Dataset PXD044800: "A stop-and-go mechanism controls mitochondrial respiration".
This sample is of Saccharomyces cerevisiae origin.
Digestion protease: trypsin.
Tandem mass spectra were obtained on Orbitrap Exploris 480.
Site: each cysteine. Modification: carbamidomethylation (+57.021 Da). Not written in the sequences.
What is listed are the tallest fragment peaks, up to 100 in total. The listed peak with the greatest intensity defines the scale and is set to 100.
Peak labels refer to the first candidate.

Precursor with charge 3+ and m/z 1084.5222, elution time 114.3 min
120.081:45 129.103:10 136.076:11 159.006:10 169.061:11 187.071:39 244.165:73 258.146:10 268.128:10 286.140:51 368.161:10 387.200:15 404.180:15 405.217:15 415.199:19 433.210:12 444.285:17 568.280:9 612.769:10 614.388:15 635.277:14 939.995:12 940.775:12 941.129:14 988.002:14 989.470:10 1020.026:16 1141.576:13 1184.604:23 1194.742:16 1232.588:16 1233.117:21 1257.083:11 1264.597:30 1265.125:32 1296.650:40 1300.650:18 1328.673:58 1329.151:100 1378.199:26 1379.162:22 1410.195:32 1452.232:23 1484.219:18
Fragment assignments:
* 244.165 = y2 +PK
* 444.285 = y4 +SL
* 614.388 = y6 +AV
* 1194.742 = y11
* 939.995 = y18^2+
* 1020.026 = y19^2+ +C
* 1184.604 = y22^2+ +SEL
* 1264.597 = y23^2+ +C
* 1410.195 = y26^2+ +YGA
* 187.071 = b2 +EG
* 286.140 = b3 +V
* 433.210 = b4 +F
* 129.103 = y1-18
* 169.061 = b2-18
* 268.128 = b3-18
* 415.199 = b4-18
* 635.277 = b6-18
* 258.146 = a3
* 368.161 = internal-FYG
* 120.081 = imm F
* 136.076 = imm Y
Rank 1: EGVFYGACSELCGTGHANM[+15.9949]PIKIEAVSLPK [90%]
Mods: oxidation on M19
Chemical formula: C141H223N37O45S3
Share of listed intensity explained: 48%
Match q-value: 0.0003
Protein's organism: Saccharomyces cerevisiae
Observed mass: 3250.545 Da
Stretches of unproven order: E1-G2, Y5-A7, S9-L11, G13-M19, P20-E24, A25-V26, S27-L28, P29-K30